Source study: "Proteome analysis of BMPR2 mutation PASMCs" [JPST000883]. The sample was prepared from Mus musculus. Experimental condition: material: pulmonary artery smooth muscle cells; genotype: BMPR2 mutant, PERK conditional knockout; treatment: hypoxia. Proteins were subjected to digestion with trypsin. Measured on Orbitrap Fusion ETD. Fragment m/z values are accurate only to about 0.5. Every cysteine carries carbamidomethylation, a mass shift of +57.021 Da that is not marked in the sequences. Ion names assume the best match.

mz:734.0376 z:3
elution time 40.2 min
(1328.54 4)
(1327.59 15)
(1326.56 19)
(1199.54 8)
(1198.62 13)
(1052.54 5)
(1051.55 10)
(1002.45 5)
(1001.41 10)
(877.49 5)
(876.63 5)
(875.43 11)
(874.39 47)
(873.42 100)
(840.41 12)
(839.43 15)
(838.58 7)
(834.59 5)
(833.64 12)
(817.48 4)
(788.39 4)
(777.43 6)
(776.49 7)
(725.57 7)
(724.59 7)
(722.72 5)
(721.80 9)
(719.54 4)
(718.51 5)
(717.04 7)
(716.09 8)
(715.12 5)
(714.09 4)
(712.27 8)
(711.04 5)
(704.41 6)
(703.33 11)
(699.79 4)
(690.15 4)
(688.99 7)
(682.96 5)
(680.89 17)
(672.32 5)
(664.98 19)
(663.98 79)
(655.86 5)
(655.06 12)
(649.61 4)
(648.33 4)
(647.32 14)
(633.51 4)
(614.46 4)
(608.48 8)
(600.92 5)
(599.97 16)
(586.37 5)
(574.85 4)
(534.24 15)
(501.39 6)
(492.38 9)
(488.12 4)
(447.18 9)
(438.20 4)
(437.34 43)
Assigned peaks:
437.34 → y9++
447.18 → y5+
534.24 → y6+
574.85 → y11++
599.97 → b12++
647.32 → y7+
648.33 → y7+ 13C
655.06 → b13-H2O++
663.98 → b13++
680.89 → y13++
703.33 → b14-H2O++
712.27 → b14++
776.49 → y8+
833.64 → b16++
839.43 → b9+
873.42 → y9+
874.39 → y9+ 13C
1001.41 → y10+
1002.45 → y10+ 13C
1051.55 → b11+
1052.54 → b11+ 13C
1198.62 → b12+
1199.54 → b12+ 13C
1326.56 → b13+
1327.59 → b13+ 13C
Proposed peptide: VGVKPVGSDPDFQPELSGAGSR as its M+1 isotope, 90%
Chemical formula: C95H151N27O33 | Calculated mass: 2198.0968 Da | Share of listed intensity explained: 68% | Neutral mass: 2199.091 Da (M+1 peak)